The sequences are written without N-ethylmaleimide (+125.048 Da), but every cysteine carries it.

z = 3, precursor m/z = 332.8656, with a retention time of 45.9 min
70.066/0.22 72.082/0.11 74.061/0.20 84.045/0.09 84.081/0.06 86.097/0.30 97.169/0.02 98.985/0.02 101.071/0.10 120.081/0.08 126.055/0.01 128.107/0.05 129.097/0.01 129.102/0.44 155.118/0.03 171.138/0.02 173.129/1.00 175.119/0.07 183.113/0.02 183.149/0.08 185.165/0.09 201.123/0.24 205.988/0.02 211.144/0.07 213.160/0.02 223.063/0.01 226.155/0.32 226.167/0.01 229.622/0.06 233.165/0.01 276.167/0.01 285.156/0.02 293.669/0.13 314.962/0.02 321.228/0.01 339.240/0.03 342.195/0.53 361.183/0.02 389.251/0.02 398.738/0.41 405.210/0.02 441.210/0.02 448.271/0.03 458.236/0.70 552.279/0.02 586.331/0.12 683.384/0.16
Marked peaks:
* 175.119 = y1 +R
* 361.183 = y3 +GE
* 458.236 = y4 +P
* 229.622 = y4^2+
* 586.331 = y5 +K
* 293.669 = y5^2+
* 683.384 = y6 +P
* 342.195 = y6^2+
* 398.738 = y7^2+ +L
* 448.271 = y8^2+ +V
* 201.123 = b2 +TV
* 441.210 = y4-NH3
* 285.156 = y5-NH3^2+
* 183.113 = b2-H2O
* 74.061 = a1
* 173.129 = a2
* 183.149 = internal LP-CO
* 185.165 = internal VL-CO
* 211.144 = internal LP
* 213.160 = internal VL
* 226.155 = internal PK
* 339.240 = internal LPK
* 70.066 = imm P
* 72.082 = imm V
* 84.045 = imm E-H2O
* 84.081 = imm K-NH3
* 86.097 = imm L/I
Peptide candidates: {"TVLPKPGER": "99%"}
Monoisotopic mass: 995.5764 Da | Mass error: -1.4 ppm | Matched intensity: 85% | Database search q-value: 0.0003 | Protein: Methionine--tRNA ligase, cytoplasmic (MetRS, A1ZBE9) | Protein positions: 246-254 | Residues whose order the peaks leave open: G7-E8

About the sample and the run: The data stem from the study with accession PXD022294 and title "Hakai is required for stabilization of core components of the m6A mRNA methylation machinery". Sample origin: Drosophila melanogaster. Proteolytic enzyme: trypsin. Acquisition details: instrument Q Exactive Plus, fragmentation HCD.